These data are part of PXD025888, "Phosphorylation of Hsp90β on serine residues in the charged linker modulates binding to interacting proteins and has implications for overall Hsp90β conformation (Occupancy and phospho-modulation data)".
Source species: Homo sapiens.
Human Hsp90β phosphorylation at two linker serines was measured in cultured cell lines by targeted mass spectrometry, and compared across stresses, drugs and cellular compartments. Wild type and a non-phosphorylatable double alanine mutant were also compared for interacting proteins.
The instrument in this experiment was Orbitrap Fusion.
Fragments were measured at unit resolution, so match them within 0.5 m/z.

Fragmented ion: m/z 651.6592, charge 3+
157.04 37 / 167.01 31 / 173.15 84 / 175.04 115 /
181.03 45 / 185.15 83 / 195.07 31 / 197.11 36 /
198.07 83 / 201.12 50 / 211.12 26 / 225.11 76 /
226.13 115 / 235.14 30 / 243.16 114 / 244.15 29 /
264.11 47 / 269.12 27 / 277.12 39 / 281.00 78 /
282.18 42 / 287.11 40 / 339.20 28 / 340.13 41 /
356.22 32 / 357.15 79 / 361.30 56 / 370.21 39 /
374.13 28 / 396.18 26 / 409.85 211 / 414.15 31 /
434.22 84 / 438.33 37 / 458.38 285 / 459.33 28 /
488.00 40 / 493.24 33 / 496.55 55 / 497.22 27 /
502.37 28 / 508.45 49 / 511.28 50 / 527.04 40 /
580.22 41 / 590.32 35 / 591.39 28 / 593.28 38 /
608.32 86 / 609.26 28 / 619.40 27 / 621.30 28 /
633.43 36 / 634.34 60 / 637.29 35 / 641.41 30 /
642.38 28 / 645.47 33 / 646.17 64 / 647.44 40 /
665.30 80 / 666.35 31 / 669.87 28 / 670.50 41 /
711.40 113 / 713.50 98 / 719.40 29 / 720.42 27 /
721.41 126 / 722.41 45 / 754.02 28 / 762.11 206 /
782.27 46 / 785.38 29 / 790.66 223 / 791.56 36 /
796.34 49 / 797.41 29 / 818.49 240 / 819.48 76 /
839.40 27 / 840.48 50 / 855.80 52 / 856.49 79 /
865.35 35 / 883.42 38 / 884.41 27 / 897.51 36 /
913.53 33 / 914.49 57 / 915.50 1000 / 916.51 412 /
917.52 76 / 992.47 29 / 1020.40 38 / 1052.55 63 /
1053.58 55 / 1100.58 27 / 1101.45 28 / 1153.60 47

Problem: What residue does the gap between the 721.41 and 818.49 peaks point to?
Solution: The peaks are 97.08 apart, matching proline (P) with residue mass 97.05.

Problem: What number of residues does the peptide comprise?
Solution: 18 residues in total.

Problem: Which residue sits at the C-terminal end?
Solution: Arginine, symbol R.

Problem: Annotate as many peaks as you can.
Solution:
- y1, 185.15
- y3++, 198.07
- y6, 721.41
- y7, 818.49
- y7++, 409.85
- y8, 915.50
- y8++, 458.38
- y9, 1052.55
- y10, 1153.60
- y11++, 641.41
- y12++, 669.87
- y13++, 713.50
- y14++, 762.11
- y15++, 790.66
- b2, 243.16
- b3, 374.13
- b13++, 665.30
- y8-H2O, 897.51
- b2-H2O, 225.11
- b2-NH3, 226.13
- b3-NH3, 357.15
- b4-NH3, 414.15
- y6 iso1, 722.41
- y7 iso1, 819.48
- y8 iso1, 916.51

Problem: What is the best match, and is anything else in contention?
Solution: QNMGPSGQTHPPPQTLPR[+10.0083] (firm, 99%)

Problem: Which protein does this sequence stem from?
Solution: RNA-binding protein 12 (RBM12, Q9NTZ6), residues 393 to 410.

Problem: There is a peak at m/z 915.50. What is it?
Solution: Peak m/z 915.50 -> y8: the last 8 residues (PPPQTLPR), charge 1+.

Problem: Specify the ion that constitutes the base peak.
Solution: The ion y8 gives the peak at m/z 915.50; it corresponds to the last 8 residues (PPPQTLPR), charge 1+.

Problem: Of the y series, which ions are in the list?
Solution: y1, y3, y6, y7, y8, y9, y10, y11, y12, y13, y14 and y15.